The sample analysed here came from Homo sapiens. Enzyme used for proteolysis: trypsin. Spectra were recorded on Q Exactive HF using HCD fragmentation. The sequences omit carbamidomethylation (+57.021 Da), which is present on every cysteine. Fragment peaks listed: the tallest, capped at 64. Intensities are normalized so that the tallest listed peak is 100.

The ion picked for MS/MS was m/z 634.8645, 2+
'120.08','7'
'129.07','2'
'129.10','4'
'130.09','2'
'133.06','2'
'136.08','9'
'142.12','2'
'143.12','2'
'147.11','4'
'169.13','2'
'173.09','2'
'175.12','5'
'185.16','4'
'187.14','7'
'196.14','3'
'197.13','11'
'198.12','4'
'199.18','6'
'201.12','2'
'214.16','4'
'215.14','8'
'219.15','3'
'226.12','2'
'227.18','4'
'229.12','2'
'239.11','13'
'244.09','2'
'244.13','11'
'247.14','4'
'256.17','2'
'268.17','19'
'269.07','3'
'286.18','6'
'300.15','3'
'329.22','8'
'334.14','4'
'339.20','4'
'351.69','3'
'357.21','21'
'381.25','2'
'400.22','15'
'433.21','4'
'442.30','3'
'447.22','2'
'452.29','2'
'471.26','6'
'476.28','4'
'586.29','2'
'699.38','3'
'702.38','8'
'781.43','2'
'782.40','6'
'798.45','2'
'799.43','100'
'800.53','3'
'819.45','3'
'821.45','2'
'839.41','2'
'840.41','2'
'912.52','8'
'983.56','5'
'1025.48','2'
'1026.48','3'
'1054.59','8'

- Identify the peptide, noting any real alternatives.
  LTAAIPPESLTR
Match confidence: 99%

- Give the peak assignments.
  y7 at 799.43, b4 at 357.21, b3-H2O at 268.17, y7²⁺ at 400.22, int TAA at 244.13, b2-H2O at 197.13, y8 at 912.52, a4 at 329.22, b2 at 215.14, y10 at 1054.59, y6 at 702.38, a2 at 187.14, b3 at 286.18, y7-NH3 at 782.40, y1 at 175.12, y9 at 983.56, b4-H2O at 339.20, y4 at 476.28, y6²⁺ at 351.69, int TA at 173.09, int SL at 201.12, b5-H2O at 452.29, int AAI at 256.17, int TAA-H2O at 226.12

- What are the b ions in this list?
  b2, b3 and b4.

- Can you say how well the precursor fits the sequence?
  The error is +0.7 ppm, given a calculated m/z of 634.8641.

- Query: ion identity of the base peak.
  That's y7 at m/z 799.43, in other words the last 7 residues (PPESLTR), charge 1+.

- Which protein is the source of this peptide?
  MICOS complex subunit MIC60 (IMMT, Q16891), residues 612 to 623.